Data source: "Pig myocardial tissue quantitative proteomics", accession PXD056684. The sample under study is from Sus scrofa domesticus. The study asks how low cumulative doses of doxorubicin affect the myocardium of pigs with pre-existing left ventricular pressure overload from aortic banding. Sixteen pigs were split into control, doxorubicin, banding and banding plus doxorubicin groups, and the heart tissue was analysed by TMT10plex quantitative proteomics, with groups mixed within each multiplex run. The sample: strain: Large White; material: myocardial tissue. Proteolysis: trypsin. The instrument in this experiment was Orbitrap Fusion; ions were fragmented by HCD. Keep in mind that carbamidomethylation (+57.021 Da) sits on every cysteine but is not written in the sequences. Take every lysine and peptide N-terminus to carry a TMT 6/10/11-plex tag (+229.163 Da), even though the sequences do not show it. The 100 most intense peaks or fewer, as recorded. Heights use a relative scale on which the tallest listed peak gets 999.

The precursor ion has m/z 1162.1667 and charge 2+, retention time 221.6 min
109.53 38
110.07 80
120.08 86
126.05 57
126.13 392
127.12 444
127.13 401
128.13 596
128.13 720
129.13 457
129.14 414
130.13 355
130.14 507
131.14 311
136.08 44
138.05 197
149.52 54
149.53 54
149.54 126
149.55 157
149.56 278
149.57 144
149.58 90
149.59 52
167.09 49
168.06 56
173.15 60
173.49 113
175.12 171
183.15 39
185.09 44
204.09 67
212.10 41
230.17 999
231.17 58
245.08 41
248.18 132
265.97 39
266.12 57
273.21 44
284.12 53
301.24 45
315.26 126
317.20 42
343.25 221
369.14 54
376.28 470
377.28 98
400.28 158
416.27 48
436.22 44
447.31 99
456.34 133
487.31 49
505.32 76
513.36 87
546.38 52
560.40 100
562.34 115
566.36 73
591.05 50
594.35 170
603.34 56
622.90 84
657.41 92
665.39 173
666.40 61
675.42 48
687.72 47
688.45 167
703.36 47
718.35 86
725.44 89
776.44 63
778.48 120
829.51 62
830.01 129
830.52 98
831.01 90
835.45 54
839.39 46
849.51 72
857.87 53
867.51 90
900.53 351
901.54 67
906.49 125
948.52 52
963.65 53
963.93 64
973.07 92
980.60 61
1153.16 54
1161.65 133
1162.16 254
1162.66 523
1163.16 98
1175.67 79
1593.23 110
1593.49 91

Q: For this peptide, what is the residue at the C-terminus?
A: Lysine (K)

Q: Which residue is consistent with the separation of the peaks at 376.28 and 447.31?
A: Subtraction gives 71.03, which matches the residue mass of alanine (A) (71.04).

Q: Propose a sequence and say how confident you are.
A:
  LLGPDAAINLTDPDGALAK (firm)

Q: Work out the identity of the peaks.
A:
376.28: y1 +K
447.31: y2 +A
560.40: y3 +L
688.45: y5 +GA
900.53: y7 +PD
343.25: b1 +L
456.34: b2 +L
513.36: b3 +G
725.44: b5 +PD
867.51: b7 +AA
980.60: b8 +I
315.26: a1
1153.16: parent-H2O++
1162.16: parent++
284.12: int. PDA
230.17: whole tag
126.13: tag reporter
127.12: tag reporter
127.13: tag reporter
128.13: tag reporter
128.13: tag reporter
129.13: tag reporter
129.14: tag reporter
130.13: tag reporter
130.14: tag reporter
131.14: tag reporter
231.17: whole tag iso1
377.28: y1 iso1
901.54: y7 iso1
1162.66: parent++ iso1
1163.16: parent++ iso2

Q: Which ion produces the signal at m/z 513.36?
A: m/z 513.36 is labelled b3, which refers to the first 3 residues (LLG), charge 1+.

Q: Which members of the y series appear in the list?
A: y1, y2, y3, y5 and y7.